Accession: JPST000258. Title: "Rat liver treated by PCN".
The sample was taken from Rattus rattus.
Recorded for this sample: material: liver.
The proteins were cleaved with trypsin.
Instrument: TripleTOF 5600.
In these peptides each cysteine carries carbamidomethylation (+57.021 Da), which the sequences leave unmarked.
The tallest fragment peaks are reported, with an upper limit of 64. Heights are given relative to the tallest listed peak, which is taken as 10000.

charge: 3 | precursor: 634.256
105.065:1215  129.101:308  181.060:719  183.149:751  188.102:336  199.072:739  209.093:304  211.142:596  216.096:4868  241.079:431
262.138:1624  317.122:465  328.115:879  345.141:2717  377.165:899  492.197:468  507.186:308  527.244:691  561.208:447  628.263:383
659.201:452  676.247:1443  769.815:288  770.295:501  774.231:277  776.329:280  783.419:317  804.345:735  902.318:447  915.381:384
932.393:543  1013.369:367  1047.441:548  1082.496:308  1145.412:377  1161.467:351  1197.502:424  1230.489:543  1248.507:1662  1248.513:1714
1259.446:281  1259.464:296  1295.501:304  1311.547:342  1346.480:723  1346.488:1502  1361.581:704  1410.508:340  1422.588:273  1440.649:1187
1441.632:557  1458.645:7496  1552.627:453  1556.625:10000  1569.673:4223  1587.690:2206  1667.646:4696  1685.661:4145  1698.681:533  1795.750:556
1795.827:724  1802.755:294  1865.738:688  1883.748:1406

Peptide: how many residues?
16 residues.

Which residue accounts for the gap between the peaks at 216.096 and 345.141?
The two peaks differ by 129.045; this matches glutamate (E), residue mass 129.043.

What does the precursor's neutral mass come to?
1899.746 Da, i.e. (m/z − 1.00728) × 3.

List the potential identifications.
- SQEPISNDQKDS[+79.9663]DDDK (0.99)

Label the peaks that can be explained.
129.101 [y1-H2O], 188.102 [a2], 199.072 [b2-NH3], 216.096 [b2], 262.138 [y2], 328.115 [b3-NH3], 345.141 [b3], 377.165 [y3], 492.197 [y4], 507.186 [y8-NH3^2], 561.208 [y5-H3PO4], 659.201 [y5], 676.247 [y6-H3PO4], 769.815 [y13-H2O^2], 770.295 [y13-NH3^2], 774.231 [y6], 804.345 [y7-H3PO4], 902.318 [y7], 932.393 [y8-H3PO4], 1047.441 [y9-H3PO4], 1145.412 [y9], 1161.467 [y10-H3PO4], 1248.507 [y11-H3PO4], 1259.446 [y10], 1346.480 [y11], 1361.581 [y12-H3PO4], 1458.645 [y13-H3PO4], 1556.625 [y13], 1587.690 [y14-H3PO4], 1667.646 [y14-H2O], 1685.661 [y14]

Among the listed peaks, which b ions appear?
b2 and b3.

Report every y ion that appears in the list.
y2, y3, y4, y5, y6, y7, y9, y10, y11, y13 and y14.